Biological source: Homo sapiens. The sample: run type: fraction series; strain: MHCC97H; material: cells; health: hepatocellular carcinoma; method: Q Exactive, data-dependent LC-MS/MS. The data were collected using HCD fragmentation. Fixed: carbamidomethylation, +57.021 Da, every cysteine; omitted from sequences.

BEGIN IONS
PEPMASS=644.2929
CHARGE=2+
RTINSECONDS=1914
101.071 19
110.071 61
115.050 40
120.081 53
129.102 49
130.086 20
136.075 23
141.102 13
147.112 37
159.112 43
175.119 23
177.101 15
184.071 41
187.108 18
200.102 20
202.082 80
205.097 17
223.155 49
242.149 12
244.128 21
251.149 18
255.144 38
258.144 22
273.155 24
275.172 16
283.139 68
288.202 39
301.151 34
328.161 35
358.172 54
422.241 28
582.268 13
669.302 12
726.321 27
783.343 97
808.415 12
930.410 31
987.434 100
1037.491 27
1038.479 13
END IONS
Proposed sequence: (+43.01)-ASVGFGGSCFQK
Chance of being right: 99%
Theoretical neutral mass: 1286.5714 Da
Explained intensity: 72%
Cleavages seen: 11 of 11
Assigned peaks: 101.071 -> imm Q, 115.050 -> b1+, 120.081 -> imm F, 129.102 -> y1-H2O+, 130.086 -> y1-NH3+, 147.112 -> y1+, 159.112 -> internal SV-CO, 177.101 -> internal GF-CO, 184.071 -> b2-H2O+, 187.108 -> internal SV, 202.082 -> b2+, 205.097 -> internal GF, 244.128 -> internal SVG, 258.144 -> y2-NH3+, 273.155 -> a3+, 275.172 -> y2+, 283.139 -> b3-H2O+, 301.151 -> b3+, 358.172 -> b4+, 422.241 -> y3+, 582.268 -> y4+, 669.302 -> y5+, 726.321 -> y6+, 783.343 -> y7+, 930.410 -> y8+, 987.434 -> y9+